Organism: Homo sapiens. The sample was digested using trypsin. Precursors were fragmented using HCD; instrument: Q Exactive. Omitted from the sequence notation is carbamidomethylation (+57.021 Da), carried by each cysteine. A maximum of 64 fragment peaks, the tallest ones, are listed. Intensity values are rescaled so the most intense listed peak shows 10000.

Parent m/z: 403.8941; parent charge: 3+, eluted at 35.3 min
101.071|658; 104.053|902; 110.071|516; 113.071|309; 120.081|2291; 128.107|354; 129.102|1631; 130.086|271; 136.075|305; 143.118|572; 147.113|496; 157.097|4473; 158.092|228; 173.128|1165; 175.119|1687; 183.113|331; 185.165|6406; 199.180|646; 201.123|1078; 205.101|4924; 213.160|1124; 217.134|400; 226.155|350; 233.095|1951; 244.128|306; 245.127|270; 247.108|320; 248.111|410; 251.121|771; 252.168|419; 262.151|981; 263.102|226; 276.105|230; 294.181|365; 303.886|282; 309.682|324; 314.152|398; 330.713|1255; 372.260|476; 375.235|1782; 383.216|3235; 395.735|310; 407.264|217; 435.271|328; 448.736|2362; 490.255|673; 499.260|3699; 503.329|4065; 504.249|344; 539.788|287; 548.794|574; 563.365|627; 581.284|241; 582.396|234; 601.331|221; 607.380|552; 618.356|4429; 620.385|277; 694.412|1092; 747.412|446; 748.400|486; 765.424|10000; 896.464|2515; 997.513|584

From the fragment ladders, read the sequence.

The precursor m/z of 403.8941 at charge 3+ translates to a neutral mass of 1208.660 Da.

Reading the y ions from the C-terminus, with water plus a proton (19.018) as the start:
y1 175.119: +156.101 = R
y2 262.151: +87.032 = S
y3 375.235: +113.084 = L/I
y4 503.329: +128.094 = K
y5 618.356: +115.027 = D
y6 765.424: +147.068 = F
y7 896.464: +131.040 = M
y8 997.513: +101.049 = T
What is left from the last y ion to MH+: 212.15 = a gap that fits L/I + V (order open)

So far the sequence reads (212.15 Da)TMFDKLSR, with masses in place of the unread parts. L is written for L/I.

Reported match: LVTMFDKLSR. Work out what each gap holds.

LV weighs 212.152, for the gap of 212.15.
Its calculated mass is 1208.659 Da, and the precursor gives 1208.660.

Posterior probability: 99%
Matched peaks: y1 (175.119), y2 (262.151), y3 (375.235), y4 (503.329), y4 2+ (252.168), y5 (618.356), y5 2+ (309.682), y6 (765.424), y6 2+ (383.216), y7 (896.464), y7 2+ (448.736), y8 (997.513), y8 2+ (499.260), y9 2+ (548.794), b2 (213.160), y1-NH3 (158.092), y2-NH3 (245.127), y5-NH3 (601.331), y6-H2O (747.412), y6-NH3 (748.400), y8-H2O 2+ (490.255), y9-H2O 2+ (539.788), a2 (185.165), int(VT-CO) (173.128), int(VT-H2O) (183.113), int(VT) (201.123), int(TM-CO) (205.101), int(TM) (233.095), int(DK) (244.128), int(FD) (263.102), imm M (104.053), imm F (120.081)